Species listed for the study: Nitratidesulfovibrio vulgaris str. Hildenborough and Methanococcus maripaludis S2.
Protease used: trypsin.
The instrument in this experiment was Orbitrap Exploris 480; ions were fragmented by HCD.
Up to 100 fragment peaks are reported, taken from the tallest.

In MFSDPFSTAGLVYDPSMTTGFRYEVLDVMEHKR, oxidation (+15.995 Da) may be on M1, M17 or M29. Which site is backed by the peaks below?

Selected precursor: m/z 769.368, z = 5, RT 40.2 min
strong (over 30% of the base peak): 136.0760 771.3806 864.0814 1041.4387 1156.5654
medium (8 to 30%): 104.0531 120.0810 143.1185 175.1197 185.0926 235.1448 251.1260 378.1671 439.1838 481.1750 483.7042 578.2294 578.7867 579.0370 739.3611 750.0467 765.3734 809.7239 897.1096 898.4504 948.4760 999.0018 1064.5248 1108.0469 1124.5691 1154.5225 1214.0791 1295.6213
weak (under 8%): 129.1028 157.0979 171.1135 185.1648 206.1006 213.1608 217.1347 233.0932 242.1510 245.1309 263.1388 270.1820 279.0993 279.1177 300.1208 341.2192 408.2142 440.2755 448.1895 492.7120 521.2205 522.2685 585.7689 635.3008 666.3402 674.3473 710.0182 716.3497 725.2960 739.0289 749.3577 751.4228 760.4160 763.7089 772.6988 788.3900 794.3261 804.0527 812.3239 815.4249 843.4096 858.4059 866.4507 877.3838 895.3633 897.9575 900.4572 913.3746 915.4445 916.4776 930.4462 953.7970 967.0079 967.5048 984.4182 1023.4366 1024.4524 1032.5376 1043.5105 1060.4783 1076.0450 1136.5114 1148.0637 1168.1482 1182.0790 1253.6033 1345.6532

With the modification on M29 there is a fit to y(7)+ at 930.4462, y(15)++ at 948.4760 and y(16)++ at 999.0018; with it on M17 there is not. Modification at M29 explains y(19)+++ at 771.3806, y(21)+++ at 864.0814 and y(19)++ at 1156.5654; modification at M1 does not. The modification is on M29: MFSDPFSTAGLVYDPSMTTGFRYEVLDVM[+15.9949]EHKR.

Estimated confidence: near certain
Fragment ions: 104.0531 is M immonium, 120.0810 is F immonium, 136.0760 is Y immonium, 143.1185 is int GL-CO, 157.0979 is int PS-CO, 171.1135 is int GL, 175.1197 is y(1)+, 185.0926 is int PS, 185.1648 is int LV-CO, 213.1608 is int LV, 217.1347 is int PF-CO, 235.1448 is int VY-CO, 242.1510 is int AGL, 245.1309 is int PF, 251.1260 is a(2)+, 263.1388 is int VY, 270.1820 is int GLV, 279.0993 is int YD, 279.1177 is b(2)+, 300.1208 is int SDP, 341.2192 is int AGLV, 378.1671 is int VYD, 408.2142 is y(6)++, 440.2755 is y(3)+, 481.1750 is b(4)+, 522.2685 is y(8)++, 578.2294 is b(5)+, 666.3402 is y(16)+++, 710.0182 is y(17)+++, 716.3497 is y(5)+, 725.2960 is b(6)+, 739.0289 is y(18)+++, 739.3611 is y(18)+++ isotope, 751.4228 is y(6)-CH4SO+, 771.3806 is y(19)+++, 794.3261 is b(7)-H2O+, 809.7239 is y(20)+++, 812.3239 is b(7)+, 815.4249 is y(6)+, 864.0814 is y(21)+++, 866.4507 is y(7)-CH4SO+, 895.3633 is b(8)-H2O+, 897.1096 is y(22)+++, 897.9575 is y(14)++, 913.3746 is b(8)+, 916.4776 is y(15)-CH4SO++, 930.4462 is y(7)+, 948.4760 is y(15)++, 953.7970 is y(24)+++, 967.0079 is y(16)-CH4SO++, 967.5048 is y(16)-CH4SO++ isotope, 984.4182 is b(9)+, 999.0018 is y(16)++, 1023.4366 is b(10)-H2O+, 1041.4387 is b(10)+, 1064.5248 is y(17)++, 1076.0450 is y(18)-CH4SO++, 1108.0469 is y(18)++, 1124.5691 is y(19)-CH4SO++, 1136.5114 is b(11)-H2O+, 1148.0637 is y(19)-NH3++, 1154.5225 is b(11)+, 1156.5654 is y(19)++, 1182.0790 is y(20)-CH4SO++, 1214.0791 is y(20)++, 1253.6033 is b(12)+, 1295.6213 is y(21)++